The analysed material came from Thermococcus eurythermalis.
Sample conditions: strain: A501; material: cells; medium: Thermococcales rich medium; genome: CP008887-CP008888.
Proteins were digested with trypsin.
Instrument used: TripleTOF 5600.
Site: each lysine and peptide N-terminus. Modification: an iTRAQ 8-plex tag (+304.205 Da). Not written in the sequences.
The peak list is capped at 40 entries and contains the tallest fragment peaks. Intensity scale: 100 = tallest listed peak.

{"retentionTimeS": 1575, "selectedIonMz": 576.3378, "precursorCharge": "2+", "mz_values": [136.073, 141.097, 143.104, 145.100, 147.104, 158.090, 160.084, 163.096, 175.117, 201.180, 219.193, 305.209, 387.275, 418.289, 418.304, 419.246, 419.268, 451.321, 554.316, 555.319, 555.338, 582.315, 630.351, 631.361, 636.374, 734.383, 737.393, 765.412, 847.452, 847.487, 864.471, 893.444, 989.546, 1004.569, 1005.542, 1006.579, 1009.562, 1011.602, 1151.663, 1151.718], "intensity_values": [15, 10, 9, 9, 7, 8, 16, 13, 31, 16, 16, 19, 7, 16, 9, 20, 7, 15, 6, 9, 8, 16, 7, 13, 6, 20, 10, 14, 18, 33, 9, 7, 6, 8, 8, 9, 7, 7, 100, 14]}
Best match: LSMEVLR, probability 98%
Modifications: only the fixed ones | Explained intensity: 18% | Organism: Thermococcus eurythermalis | Measured neutral mass: 1150.661 Da
Fragment matches:
175.12	y1+ +R
387.28	y3+ +VL
734.38	y6+ +SME
418.30	b1+ +L
636.37	b3+ +SM
765.41	b4+ +E
864.47	b5+ +V
158.09	y1-NH3+